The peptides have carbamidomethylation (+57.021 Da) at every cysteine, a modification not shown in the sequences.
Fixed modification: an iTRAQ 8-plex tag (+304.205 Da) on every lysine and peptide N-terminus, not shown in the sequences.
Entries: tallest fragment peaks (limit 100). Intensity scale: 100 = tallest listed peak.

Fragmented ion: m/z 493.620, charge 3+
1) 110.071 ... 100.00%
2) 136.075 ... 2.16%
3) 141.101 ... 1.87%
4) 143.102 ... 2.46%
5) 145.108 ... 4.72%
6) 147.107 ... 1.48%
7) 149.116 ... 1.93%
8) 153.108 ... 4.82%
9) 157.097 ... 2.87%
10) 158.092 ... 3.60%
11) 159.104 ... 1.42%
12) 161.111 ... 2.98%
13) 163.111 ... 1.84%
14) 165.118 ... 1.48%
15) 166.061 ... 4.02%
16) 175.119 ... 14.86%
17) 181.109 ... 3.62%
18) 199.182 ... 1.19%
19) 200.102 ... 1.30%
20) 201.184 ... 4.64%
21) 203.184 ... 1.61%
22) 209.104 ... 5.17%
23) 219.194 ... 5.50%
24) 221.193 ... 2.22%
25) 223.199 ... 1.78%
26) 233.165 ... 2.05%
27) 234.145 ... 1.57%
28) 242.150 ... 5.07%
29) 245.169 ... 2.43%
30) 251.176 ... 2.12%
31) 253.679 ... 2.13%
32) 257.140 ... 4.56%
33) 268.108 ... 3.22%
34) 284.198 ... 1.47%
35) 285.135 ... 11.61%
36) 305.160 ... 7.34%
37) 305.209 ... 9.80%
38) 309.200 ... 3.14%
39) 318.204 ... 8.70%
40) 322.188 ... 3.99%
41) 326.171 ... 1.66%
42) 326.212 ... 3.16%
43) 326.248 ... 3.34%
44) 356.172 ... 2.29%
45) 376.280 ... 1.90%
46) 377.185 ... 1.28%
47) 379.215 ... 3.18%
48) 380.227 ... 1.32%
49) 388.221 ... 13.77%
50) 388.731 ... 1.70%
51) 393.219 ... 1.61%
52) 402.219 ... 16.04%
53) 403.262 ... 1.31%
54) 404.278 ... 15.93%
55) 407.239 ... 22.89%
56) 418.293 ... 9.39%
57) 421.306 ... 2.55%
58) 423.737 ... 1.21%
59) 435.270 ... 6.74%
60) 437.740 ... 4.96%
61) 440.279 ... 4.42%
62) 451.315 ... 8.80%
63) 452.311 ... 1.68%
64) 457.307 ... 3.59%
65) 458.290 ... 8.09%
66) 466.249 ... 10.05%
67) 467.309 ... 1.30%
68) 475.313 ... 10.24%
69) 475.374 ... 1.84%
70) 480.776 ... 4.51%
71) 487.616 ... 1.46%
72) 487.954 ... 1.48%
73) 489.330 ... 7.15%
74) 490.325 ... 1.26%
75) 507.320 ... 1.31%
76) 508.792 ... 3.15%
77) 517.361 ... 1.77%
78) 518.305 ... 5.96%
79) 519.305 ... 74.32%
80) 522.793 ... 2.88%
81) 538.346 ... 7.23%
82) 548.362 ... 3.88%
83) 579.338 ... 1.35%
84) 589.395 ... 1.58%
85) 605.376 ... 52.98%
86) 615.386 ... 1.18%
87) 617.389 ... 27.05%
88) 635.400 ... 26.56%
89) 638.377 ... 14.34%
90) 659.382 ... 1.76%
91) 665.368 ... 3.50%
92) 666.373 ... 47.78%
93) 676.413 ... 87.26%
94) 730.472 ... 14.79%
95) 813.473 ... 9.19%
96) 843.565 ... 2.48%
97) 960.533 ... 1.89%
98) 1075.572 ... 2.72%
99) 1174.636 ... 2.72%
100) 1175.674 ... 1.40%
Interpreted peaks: 110.071 [imm(H)], 676.413 [y6], 519.305 [b2], 605.376 [y5], 666.373 [b3], 407.239 [y7^2+], 402.219 [b4^2+], 404.278 [b1], 175.119 [y1], 638.377 [a3], 285.135 [int. FH], 466.249 [b6^2+], 813.473 [y7], 305.160 [y2-17], 435.270 [y3], 209.104 [int. HA], 242.150 [int. AGI], 437.740 [b5^2+], 257.140 [int. FH-28], 480.776 [y8^2+], 322.188 [y2], 548.362 [y4], 181.109 [int. HA-28], 158.092 [y1-17], 522.793 [b7^2+], 1075.572 [y9], 356.172 [int. FHA], 376.280 [a1], 960.533 [y8], 659.382 [y6-17], 393.219 [b4-18^2+], 487.954 [p-18^3+ isotope], 284.198 [int. GIL], 487.616 [p-18^3+], 579.338 [b8^2+]
Proposed peptide: VDFHAGILFR
Posterior probability: 99%
Modifications: only the fixed ones; Elemental formula: C63[13C]7H107N18[15N]O16; Theoretical neutral mass: 1477.8348 Da; Share of listed intensity explained: 66%; Cleavages seen: 9 of 9; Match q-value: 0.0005; Organism: Phaeodactylum tricornutum; Precursor neutral mass: 1477.838 Da

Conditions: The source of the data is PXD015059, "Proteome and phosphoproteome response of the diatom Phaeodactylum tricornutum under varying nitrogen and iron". Sample organism: Phaeodactylum tricornutum. Peptides were produced with trypsin as the protease. For these measurements the instrument was LTQ Orbitrap Velos.